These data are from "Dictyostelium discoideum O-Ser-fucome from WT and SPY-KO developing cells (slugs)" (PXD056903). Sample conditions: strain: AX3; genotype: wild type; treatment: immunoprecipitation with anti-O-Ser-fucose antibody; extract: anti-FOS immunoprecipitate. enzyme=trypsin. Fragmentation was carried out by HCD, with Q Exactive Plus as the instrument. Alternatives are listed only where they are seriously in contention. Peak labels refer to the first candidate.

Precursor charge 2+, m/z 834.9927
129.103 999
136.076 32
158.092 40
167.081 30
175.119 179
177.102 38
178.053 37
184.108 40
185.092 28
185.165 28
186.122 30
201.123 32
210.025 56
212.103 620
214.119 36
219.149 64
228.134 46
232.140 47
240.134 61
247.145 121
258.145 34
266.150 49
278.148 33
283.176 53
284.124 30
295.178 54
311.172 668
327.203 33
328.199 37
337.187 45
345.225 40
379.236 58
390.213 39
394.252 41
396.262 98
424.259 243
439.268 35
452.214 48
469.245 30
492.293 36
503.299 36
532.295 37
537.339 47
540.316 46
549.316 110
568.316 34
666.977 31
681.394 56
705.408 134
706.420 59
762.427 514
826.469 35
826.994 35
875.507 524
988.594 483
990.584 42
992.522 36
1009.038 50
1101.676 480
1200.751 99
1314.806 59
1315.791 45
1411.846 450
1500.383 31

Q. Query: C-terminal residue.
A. Arginine [R].

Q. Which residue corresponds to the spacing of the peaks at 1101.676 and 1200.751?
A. The spacing comes out at 99.075. That corresponds to valine (V), residue mass 99.068.

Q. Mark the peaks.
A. 158.09 y1-NH3, 175.12 y1, 184.11 int PN-CO, 186.12 int NV-CO, 212.10 int PN, 214.12 int NV, 228.13 int LGG, 232.14 y2, 240.13 b2-H2O, 258.15 b2, 311.17 int PNV, 327.20 a3, 328.20 y3-NH3, 337.19 b3-H2O, 345.23 y3, 424.26 int PNVL, 439.27 int KPNV, 452.21 b4-NH3, 469.25 b4, 492.29 y4, 532.30 y5-NH3, 537.34 int PNVLI, 540.32 a5, 549.32 y5, 568.32 b5, 681.39 b6, 705.41 y7, 706.42 y14^2, 762.43 y8, 875.51 y9, 988.59 y10, 1101.68 y11, 1200.75 y12, 1314.81 y13, 1411.85 y14

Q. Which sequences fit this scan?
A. [Acetyl]-SKPNVLILGGVGFIGR (prob. 99%)

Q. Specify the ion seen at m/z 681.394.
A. The peak at m/z 681.394 comes from b6, that is, the first 6 residues (SKPNVL), charge 1+.

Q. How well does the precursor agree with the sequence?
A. Calculated m/z 834.9934 implies an error of -0.9 ppm.

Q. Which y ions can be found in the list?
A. y1, y2, y3, y4, y5, y7, y8, y9, y10, y11, y12, y13 and y14.

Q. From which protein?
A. NAD-dependent epimerase/dehydratase family protein (DDB_G0276473, Q86HU8), residues 2 to 17.